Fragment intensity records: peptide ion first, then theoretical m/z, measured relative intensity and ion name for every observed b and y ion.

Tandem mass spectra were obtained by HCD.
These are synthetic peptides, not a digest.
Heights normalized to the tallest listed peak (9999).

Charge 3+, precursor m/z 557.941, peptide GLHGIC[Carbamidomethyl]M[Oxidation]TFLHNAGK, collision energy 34
147.113 / 2300 (y1)
171.113 / 700 (b2)
204.134 / 2900 (y2)
263.640 / 2500 (y5(2+))
275.171 / 2099 (y3)
308.172 / 5800 (b3)
319.658 / 800 (b6(2+))
320.182 / 1400 (y6(2+))
365.193 / 3701 (b4)
389.214 / 6000 (y4)
393.175 / 600 (b7(2+))
393.716 / 700 (y7(2+))
443.699 / 700 (b8(2+))
478.277 / 2300 (b5)
517.233 / 200 (b9(2+))
517.758 / 300 (y9(2+))
526.273 / 9999 (y5)
597.773 / 1700 (y10(2+))
638.308 / 1800 (b6)
639.357 / 7402 (y6)
642.305 / 700 (b11(2+))
654.315 / 300 (y11(2+))
682.826 / 1500 (y12(2+))
699.326 / 500 (b12(2+))
734.845 / 300 (b13(2+))
751.356 / 800 (y13(2+))
763.356 / 300 (b14(2+))
785.343 / 700 (b7)
786.426 / 3501 (y7)
886.391 / 900 (b8)
887.473 / 2099 (y8)
1033.459 / 500 (b9)
1034.509 / 600 (y9)
1146.543 / 400 (b10)
1194.539 / 300 (y10)

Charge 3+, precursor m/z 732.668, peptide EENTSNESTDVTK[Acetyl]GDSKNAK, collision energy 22
259.092 / 1200 (b2)
373.135 / 500 (b3)
445.241 / 200 (y8(2+))
474.183 / 300 (b4)
495.764 / 700 (y9(2+))
602.812 / 500 (y11(2+))
653.336 / 600 (y12(2+))
696.852 / 3798 (y13(2+))
761.373 / 3701 (y14(2+))
818.395 / 5898 (y15(2+))
861.911 / 9999 (y16(2+))
912.435 / 3100 (y17(2+))
969.456 / 5200 (y18(2+))

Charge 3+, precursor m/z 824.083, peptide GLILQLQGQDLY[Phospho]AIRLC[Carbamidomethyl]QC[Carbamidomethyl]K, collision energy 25
171.113 / 500 (b2)
284.197 / 4899 (b3)
397.281 / 1899 (b4)
524.773 / 300 (y8(2+))
525.340 / 1600 (b5)
638.424 / 1899 (b6)
646.288 / 300 (y9(2+))
702.830 / 400 (y10(2+))
760.344 / 800 (y11(2+))
766.482 / 800 (b7)
852.883 / 8100 (y13(2+))
916.913 / 3200 (y14(2+))
973.455 / 9999 (y15(2+))
1037.484 / 3501 (y16(2+))
1094.026 / 4599 (y17(2+))
1150.568 / 600 (y18(2+))

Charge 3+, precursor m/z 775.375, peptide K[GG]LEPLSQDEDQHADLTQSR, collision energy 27
175.119 / 100 (y1)
262.151 / 200 (y2)
356.229 / 1300 (b2)
390.210 / 200 (y3)
464.236 / 500 (y8(2+))
485.272 / 3701 (b3)
491.257 / 400 (y4)
528.265 / 200 (y9(2+))
585.779 / 200 (y10(2+))
604.341 / 700 (y5)
650.300 / 500 (y11(2+))
695.409 / 300 (b5)
707.813 / 500 (y12(2+))
719.368 / 900 (y6)
767.860 / 300 (b12(2+))
771.843 / 300 (y13(2+))
782.441 / 100 (b6)
790.405 / 1300 (y7)
803.379 / 100 (b13(2+))
815.359 / 1800 (y14(2+))
871.901 / 600 (y15(2+))
920.427 / 9999 (y16(2+))
927.464 / 700 (y8)
984.948 / 3300 (y17(2+))
1025.526 / 100 (b8)
1041.490 / 700 (y18(2+))
1055.523 / 400 (y9)
1170.550 / 200 (y10)
1269.596 / 200 (b10)
1299.592 / 200 (y11)
1414.619 / 200 (y12)

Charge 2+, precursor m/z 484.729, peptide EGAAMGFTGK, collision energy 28
147.113 / 300 (y1)
187.071 / 800 (b2)
204.134 / 1300 (y2)
258.108 / 600 (b3)
305.182 / 1999 (y3)
320.660 / 400 (y6(2+))
329.146 / 200 (b4)
356.178 / 300 (y7(2+))
391.697 / 100 (y8(2+))
452.250 / 900 (y4)
509.272 / 9999 (y5)
640.312 / 5698 (y6)
711.349 / 2700 (y7)
782.387 / 900 (y8)
839.408 / 500 (y9)

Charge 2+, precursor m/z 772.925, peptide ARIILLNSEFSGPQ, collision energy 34
147.076 / 4599 (y1)
244.129 / 9999 (y2)
301.151 / 3100 (y3)
341.230 / 300 (b3)
388.183 / 800 (y4)
441.282 / 200 (b8(2+))
454.314 / 600 (b4)
535.251 / 200 (y5)
567.398 / 900 (b5)
680.482 / 1100 (b6)
794.525 / 900 (b7)
881.557 / 500 (b8)
1010.599 / 2300 (b9)
1157.668 / 900 (b10)
1244.700 / 1200 (b11)
1301.721 / 2199 (b12)

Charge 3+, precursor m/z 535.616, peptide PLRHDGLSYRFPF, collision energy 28
166.086 / 400 (y1)
211.144 / 400 (b2)
252.656 / 800 (b4(2+))
263.139 / 3401 (y2)
310.169 / 6201 (b5(2+))
338.680 / 8998 (b6(2+))
365.190 / 300 (y5(2+))
367.245 / 600 (b3)
395.222 / 9999 (b7(2+))
408.706 / 1400 (y6(2+))
410.207 / 700 (y3)
438.738 / 3798 (b8(2+))
465.248 / 400 (y7(2+))
504.304 / 1200 (b4)
520.270 / 700 (b9(2+))
566.309 / 1600 (y4)
598.320 / 2300 (b10(2+))
619.331 / 700 (b5)
619.801 / 400 (y10(2+))
671.854 / 4399 (b11(2+))
676.353 / 2099 (b6)
697.852 / 2300 (y11(2+))
729.372 / 3501 (y5)
754.394 / 3798 (y12(2+))
789.437 / 1000 (b7)
816.404 / 9301 (y6)
876.469 / 200 (b8)
929.488 / 800 (y7)
986.509 / 1700 (y8)
1101.536 / 300 (y9)

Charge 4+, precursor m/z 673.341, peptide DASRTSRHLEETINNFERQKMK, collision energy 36
147.113 / 7958 (y1)
187.071 / 816 (b2)
278.153 / 2856 (y2)
345.708 / 612 (y5(2+))
385.195 / 408 (b10(3+))
387.696 / 1632 (b7(2+))
406.248 / 408 (y3)
428.209 / 408 (b11(3+))
430.204 / 408 (b4)
456.226 / 1020 (b8(2+))
461.892 / 816 (b12(3+))
512.768 / 612 (b9(2+))
540.785 / 408 (y8(2+))
577.289 / 1632 (b10(2+))
597.806 / 408 (y9(2+))
641.810 / 3877 (b11(2+))
692.334 / 3674 (b12(2+))
704.872 / 408 (y11(2+))
719.686 / 1224 (b18(3+))
720.704 / 408 (y17(3+))
748.876 / 2041 (b13(2+))
754.387 / 612 (y18(3+))
762.372 / 1224 (b19(3+))
769.393 / 612 (y12(2+))
774.385 / 612 (b7)
805.070 / 9999 (b20(3+))
805.898 / 3469 (b14(2+))
819.451 / 1020 (y6)
833.914 / 408 (y13(2+))
848.751 / 2448 (b21(3+))
862.919 / 2245 (b15(2+))
966.519 / 612 (y7)
1000.975 / 612 (b17(2+))
1194.605 / 408 (y9)

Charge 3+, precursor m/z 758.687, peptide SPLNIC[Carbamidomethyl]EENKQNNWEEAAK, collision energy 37
147.113 / 5400 (y1)
185.092 / 9999 (b2)
218.150 / 5497 (y2)
289.187 / 5497 (y3)
298.176 / 3999 (b3)
412.219 / 5497 (b4)
418.230 / 4699 (y4)
525.303 / 1899 (b5)
547.272 / 3501 (y5)
609.299 / 600 (y10(2+))
666.321 / 400 (y11(2+))
685.334 / 300 (b6)
730.842 / 400 (y12(2+))
733.352 / 2800 (y6)
795.363 / 400 (y13(2+))
814.376 / 400 (b7)
847.394 / 1800 (y7)
875.378 / 1899 (y14(2+))
931.921 / 700 (y15(2+))
943.419 / 400 (b8)
961.437 / 3701 (y8)
988.942 / 1100 (y16(2+))
1045.484 / 600 (y17(2+))
1089.496 / 2500 (y9)
1217.591 / 1100 (y10)
1331.634 / 800 (y11)
1460.676 / 500 (y12)
1589.719 / 400 (y13)
1749.750 / 200 (y14)

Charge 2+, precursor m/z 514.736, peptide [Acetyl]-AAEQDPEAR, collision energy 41
175.119 / 2900 (y1)
185.092 / 1500 (b2)
236.629 / 800 (y4(2+))
246.156 / 3798 (y2)
314.135 / 200 (b3)
375.199 / 400 (y3)
472.251 / 9999 (y4)
587.278 / 800 (y5)
715.337 / 1100 (y6)
844.380 / 300 (y7)

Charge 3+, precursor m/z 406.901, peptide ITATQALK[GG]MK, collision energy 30
147.113 / 1999 (y1)
215.139 / 2099 (b2)
278.153 / 3601 (y2)
286.176 / 300 (b3)
387.224 / 1100 (b4)
416.739 / 200 (y6(2+))
467.263 / 600 (y7(2+))
515.282 / 1100 (b5)
520.291 / 9999 (y3)
586.320 / 900 (b6)
633.375 / 5297 (y4)
699.404 / 200 (b7)
704.412 / 5898 (y5)
832.471 / 1300 (y6)
933.519 / 1400 (y7)

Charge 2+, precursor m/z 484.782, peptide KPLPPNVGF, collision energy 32
166.086 / 9398 (y1)
223.108 / 6498 (y2)
226.155 / 1600 (b2)
267.176 / 600 (b5(2+))
322.176 / 300 (y3)
324.197 / 800 (b6(2+))
339.239 / 4699 (b3)
373.732 / 300 (b7(2+))
402.242 / 600 (b8(2+))
436.292 / 1500 (b4)
533.272 / 900 (y5)
630.325 / 5800 (y6)
647.388 / 9999 (b6)
746.456 / 4699 (b7)
803.477 / 3401 (b8)

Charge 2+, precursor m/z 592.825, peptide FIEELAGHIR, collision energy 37
175.119 / 1600 (y1)
261.160 / 2500 (b2)
288.203 / 600 (y2)
333.706 / 200 (y6(2+))
390.202 / 600 (b3)
425.262 / 600 (y3)
482.283 / 2500 (y4)
519.245 / 200 (b4)
553.320 / 4299 (y5)
666.405 / 3501 (y6)
795.447 / 3899 (y7)
924.490 / 9999 (y8)
1037.574 / 500 (y9)